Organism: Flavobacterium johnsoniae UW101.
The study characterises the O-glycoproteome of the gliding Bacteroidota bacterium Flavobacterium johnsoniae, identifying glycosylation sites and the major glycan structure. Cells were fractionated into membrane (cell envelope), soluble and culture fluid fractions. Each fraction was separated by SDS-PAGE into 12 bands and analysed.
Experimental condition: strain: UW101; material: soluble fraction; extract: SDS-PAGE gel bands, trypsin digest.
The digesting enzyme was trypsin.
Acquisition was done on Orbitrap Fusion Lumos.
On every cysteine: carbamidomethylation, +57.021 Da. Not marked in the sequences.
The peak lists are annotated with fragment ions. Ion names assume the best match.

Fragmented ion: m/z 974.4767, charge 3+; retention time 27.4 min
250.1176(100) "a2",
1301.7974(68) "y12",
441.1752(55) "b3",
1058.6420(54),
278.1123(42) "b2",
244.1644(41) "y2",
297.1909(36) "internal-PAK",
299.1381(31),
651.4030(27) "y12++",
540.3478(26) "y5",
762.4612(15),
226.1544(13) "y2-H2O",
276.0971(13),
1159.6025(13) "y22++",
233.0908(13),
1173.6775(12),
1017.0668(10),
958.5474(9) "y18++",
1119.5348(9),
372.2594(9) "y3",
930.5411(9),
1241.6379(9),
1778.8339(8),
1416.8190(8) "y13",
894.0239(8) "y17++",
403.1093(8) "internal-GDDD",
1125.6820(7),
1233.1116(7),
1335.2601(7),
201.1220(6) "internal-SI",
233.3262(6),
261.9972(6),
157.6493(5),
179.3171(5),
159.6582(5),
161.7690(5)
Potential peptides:
#1 NYYYGDDDEGSIIDPSRPKPVPAKPK	90%
Modified residues: none
Formula: C131H197N33O43
Mass error: -5.5 ppm
Share of listed intensity explained: 66%
Bonds covered: 10 of 25
Source protein: SprD (sprD, A1E5U4)
Precursor neutral mass: 2920.408 Da
Order not fixed by the main ion series: N1-Y2, G5-D8, G10-I13, P15-V21, P22-A23, P25-K26